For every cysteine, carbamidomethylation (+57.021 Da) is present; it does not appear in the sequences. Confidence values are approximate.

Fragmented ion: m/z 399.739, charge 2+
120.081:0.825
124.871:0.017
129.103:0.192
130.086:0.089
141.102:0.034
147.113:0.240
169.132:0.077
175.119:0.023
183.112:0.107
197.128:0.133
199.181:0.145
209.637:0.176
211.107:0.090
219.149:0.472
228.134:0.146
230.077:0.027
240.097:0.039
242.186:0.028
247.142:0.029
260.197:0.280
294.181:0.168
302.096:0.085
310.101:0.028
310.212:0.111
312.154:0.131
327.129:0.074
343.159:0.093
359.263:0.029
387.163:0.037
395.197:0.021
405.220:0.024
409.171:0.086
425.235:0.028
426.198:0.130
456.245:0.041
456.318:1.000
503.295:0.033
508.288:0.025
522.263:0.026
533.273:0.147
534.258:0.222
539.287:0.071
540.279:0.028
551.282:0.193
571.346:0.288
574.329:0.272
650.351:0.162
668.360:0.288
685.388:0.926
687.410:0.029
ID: INDPVLK, very high, 99%
PTMs: none | Formula: C36H63N9O11 | Share of listed intensity explained: 56%
Explained peaks:
y1-H2O	129.103
y1-NH3	130.086
y1	147.113
int(PV-CO)	169.132
int(PV)	197.128
b2-NH3	211.107
b2	228.134
int(ND)	230.077
y2-H2O	242.186
y2	260.197
int(PVL)	310.212
int(DPV)	312.154
int(NDP)	327.129
b3	343.159
y3	359.263
int(NDPV)	426.198
y4	456.318
b5	539.287
y5	571.346
y6-NH3	668.360
y6	685.388

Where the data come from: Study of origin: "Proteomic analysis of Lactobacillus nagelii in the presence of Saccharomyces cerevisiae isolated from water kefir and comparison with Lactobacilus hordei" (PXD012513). Conditions of this sample: organism: Liquorilactobacillus hordei; strain: TMW 1.1822; material: whole culture cells; treatment: none (single culture); time: 10 hour; medium: water kefir medium. Protease for the digest: trypsin. Instrument used: Q Exactive HF. Fragmentation used: HCD.